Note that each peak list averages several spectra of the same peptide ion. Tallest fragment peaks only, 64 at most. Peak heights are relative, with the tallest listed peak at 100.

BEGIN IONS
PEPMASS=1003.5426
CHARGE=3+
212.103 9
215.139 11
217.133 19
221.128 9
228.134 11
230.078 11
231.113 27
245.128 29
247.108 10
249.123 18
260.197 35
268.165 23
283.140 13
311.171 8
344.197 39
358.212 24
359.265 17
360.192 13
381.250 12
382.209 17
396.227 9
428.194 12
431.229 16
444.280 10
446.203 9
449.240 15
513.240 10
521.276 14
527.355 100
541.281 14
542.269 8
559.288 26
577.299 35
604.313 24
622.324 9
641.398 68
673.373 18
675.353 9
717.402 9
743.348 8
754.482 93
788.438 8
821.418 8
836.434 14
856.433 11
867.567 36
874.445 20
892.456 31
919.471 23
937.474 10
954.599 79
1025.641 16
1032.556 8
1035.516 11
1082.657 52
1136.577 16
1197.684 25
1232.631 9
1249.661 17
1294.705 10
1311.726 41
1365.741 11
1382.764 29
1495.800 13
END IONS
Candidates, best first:
- FTLSQPFAPFLYTLANDGASIINPAVLK (near certain, 99%)
Modified residues: none; Chemical formula: C143H218N32O39; Theoretical neutral mass: 3007.6059 Da; Intensity explained: 82%; Protein: Probable D,D-dipeptide-binding periplasmic protein DdpA (ddpA, P76128); Location: 150-177; Species: Escherichia coli; Order taken from the database: F1-T2, L3-S4, P6-F7, P9-F10, Y12-L14, P24-A25, L27-K28
Assigned peaks: int NP (212.103), int TL (215.139), int PF-CO (217.133), a2 (221.128), int IN (228.134), int ND (230.078), b2-H2O (231.113), int PF (245.128), b2 (249.123), y2 (260.197), int PAV (268.165), int NPA (283.140), b3-H2O (344.197), int PFL (358.212), y3 (359.265), int PAVL (381.250), int NPAV (382.209), int INPA (396.227), b4-H2O (431.229), b4 (449.240), int PFLY (521.276), y5 (527.355), b5-H2O (559.288), b5 (577.299), int PFLYT (622.324), y6 (641.398), int PFAPFL (673.373), y7 (754.482), b7 (821.418), y8 (867.567), b8-H2O (874.445), b8 (892.456), y9 (954.599), y10 (1025.641), y11 (1082.657), b10 (1136.577), y12 (1197.684), b11-NH3 (1232.631), b11 (1249.661), y13-NH3 (1294.705), y13 (1311.726), y14-NH3 (1365.741), y14 (1382.764)

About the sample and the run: Origin (species): Escherichia coli. Precursor fragmentation: HCD.